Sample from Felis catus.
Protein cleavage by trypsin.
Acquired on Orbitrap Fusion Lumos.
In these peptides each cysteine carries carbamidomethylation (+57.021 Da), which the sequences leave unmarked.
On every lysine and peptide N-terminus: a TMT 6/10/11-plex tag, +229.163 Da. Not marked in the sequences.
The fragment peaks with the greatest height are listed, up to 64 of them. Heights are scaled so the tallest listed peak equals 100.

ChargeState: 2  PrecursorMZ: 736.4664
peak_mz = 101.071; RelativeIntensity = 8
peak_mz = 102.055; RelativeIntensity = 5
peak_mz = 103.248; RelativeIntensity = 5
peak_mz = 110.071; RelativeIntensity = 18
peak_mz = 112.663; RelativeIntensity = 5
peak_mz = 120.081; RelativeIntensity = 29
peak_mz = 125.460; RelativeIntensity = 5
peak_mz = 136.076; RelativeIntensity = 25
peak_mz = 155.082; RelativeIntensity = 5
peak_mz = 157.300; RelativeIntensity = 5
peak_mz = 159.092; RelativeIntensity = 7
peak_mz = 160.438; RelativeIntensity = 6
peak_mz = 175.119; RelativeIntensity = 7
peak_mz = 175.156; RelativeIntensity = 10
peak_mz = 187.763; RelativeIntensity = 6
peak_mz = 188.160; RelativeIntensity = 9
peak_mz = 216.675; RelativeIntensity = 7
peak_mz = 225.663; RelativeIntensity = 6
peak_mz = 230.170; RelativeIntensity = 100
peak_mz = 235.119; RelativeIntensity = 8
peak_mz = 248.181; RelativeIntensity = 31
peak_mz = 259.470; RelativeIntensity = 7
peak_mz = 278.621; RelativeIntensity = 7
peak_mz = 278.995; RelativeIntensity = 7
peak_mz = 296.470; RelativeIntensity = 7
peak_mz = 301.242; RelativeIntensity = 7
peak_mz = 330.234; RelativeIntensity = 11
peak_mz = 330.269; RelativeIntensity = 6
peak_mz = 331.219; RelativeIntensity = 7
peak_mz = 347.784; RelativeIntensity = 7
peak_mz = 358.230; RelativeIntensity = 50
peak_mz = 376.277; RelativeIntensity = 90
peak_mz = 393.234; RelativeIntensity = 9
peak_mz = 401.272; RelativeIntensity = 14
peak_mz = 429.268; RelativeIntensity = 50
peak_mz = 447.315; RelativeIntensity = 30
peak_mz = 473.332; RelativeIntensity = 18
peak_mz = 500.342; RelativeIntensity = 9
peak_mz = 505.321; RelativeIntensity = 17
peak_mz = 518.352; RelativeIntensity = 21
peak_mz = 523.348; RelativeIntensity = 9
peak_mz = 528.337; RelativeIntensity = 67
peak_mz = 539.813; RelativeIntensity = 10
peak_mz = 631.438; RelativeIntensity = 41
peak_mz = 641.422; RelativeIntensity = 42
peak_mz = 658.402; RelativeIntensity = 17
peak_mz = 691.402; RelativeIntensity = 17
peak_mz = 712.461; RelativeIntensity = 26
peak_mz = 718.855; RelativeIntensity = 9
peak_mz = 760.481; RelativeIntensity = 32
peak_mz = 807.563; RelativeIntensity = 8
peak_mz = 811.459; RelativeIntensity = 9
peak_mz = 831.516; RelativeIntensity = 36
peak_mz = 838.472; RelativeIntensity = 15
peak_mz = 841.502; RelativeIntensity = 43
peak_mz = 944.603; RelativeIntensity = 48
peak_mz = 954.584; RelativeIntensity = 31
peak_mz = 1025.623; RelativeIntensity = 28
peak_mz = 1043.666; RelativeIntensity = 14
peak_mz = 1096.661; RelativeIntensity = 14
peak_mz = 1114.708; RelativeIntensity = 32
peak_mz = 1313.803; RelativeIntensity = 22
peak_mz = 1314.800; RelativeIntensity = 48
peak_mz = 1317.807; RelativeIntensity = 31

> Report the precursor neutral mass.
Mass (neutral) 1470.918 Da, computed as (m/z − 1.00728) × 2.

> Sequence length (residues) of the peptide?
Length: 10 residues.

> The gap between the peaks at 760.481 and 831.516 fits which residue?
The spacing of 71.035 matches alanine (A), whose residue mass is 71.037.

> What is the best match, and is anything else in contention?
{"QAVLAELAAK": "99%"}

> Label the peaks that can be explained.
376.277 y1, 447.315 y2, 518.352 y3, 631.438 y4, 760.481 y5, 831.516 y6, 944.603 y7, 1043.666 y8, 1114.708 y9, 358.230 b1, 429.268 b2, 528.337 b3, 641.422 b4, 712.461 b5, 841.502 b6, 954.584 b7, 1025.623 b8, 1096.661 b9, 330.234 a1, 401.272 a2, 500.342 a3, 101.071 imm Q, 102.055 imm E, 230.170 intact tag

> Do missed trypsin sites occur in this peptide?
Count: 0.

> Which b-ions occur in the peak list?
b1, b2, b3, b4, b5, b6, b7, b8 and b9.